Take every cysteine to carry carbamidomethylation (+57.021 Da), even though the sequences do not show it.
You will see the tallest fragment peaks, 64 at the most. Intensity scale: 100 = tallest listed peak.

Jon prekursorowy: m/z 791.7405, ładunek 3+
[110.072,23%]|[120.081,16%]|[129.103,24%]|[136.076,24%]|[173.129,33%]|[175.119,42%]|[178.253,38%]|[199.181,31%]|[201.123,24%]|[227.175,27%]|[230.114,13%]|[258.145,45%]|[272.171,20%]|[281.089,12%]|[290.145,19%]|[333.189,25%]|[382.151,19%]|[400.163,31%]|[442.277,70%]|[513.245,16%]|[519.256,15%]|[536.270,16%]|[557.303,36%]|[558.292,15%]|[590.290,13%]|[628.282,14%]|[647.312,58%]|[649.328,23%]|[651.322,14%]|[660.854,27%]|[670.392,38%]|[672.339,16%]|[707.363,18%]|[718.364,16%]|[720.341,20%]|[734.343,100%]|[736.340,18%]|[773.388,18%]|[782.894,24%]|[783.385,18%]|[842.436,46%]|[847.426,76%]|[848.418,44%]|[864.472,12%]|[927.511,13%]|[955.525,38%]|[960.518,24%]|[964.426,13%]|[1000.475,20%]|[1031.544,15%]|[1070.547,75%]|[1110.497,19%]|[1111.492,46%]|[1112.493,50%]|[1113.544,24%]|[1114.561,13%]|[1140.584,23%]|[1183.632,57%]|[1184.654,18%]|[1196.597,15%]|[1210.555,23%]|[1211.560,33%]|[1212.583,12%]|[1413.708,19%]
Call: LLYEQHSEITQAIISGAADSAR (prob. 0.99)
Mods: none; Elemental formula: C102H165N29O36; Intensity explained: 34%; Bonds covered: 12 of 21; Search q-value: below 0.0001
Assignments:
m/z 110.072: imm. H
m/z 136.076: imm. Y
m/z 175.119: y1
m/z 199.181: a2
m/z 227.175: b2
m/z 258.145: int ISG
m/z 333.189: y3
m/z 519.256: y5
m/z 590.290: y6
m/z 647.312: y7
m/z 707.363: b12^2+
m/z 734.343: y8
m/z 847.426: y9
m/z 960.518: y10
m/z 1000.475: b8
m/z 1031.544: y11
m/z 1113.544: b9
m/z 1196.597: b10-H2O
m/z 1413.708: b12

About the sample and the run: Organism: Moorella thermoacetica ATCC 39073. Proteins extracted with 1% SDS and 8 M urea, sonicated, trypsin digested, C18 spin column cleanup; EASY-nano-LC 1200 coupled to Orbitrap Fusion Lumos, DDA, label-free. Digestion enzyme: trypsin. The spectra come from Orbitrap Fusion Lumos, and fragmentation was by HCD.